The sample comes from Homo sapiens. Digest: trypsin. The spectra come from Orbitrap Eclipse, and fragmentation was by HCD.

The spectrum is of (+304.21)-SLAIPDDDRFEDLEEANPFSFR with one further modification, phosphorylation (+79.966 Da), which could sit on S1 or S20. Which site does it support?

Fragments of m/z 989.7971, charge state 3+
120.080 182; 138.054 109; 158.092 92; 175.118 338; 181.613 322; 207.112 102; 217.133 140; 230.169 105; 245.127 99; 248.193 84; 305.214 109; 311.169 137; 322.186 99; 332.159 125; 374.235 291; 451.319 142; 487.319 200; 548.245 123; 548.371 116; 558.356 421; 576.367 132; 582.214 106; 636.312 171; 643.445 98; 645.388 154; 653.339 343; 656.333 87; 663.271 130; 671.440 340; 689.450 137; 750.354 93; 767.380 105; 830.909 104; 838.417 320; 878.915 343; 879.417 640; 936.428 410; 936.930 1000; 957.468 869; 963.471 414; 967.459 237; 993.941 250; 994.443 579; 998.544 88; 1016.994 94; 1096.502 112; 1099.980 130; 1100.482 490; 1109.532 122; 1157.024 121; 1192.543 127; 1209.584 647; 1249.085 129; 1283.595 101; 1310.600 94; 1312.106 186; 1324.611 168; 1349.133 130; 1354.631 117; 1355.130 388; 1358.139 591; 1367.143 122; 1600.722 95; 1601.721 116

The site is S1, and the peptide is written (+304.21)-S(+79.97)LAIPDDDRFEDLEEANPFSFR. Evidence: y5 at 653.339, y14²⁺ at 878.915 and y10 at 1209.584. Fits S1. Does not fit S20.

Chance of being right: 0.99
Peak assignments: 175.118: y1 | 322.186: y2 | 653.339: y5 | 767.380: y6 | 838.417: y7 | 967.459: y8 | 1096.502: y9 | 1209.584: y10 | 1324.611: y11 | 1600.722: y13 | 878.915: y14²⁺ | 993.941: y16²⁺ | 1099.980: y18²⁺ | 656.333: b3 | 158.092: y1-NH3 | 636.312: y5-NH3 | 750.354: y6-NH3 | 487.319: b2-H3PO4 | 558.356: b3-H3PO4 | 671.440: b4-H3PO4 | 998.544: b7-H3PO4 | 830.909: b12-H3PO4²⁺ | 217.133: int(PF-CO) | 245.127: int(PF) | 332.159: int(PFS) | 548.245: int(DRFE) | 120.080: immonium F | 305.214: cleaved tag | 879.417: y14²⁺ 13C | 994.443: y16²⁺ 13C | 1601.721: y13 13C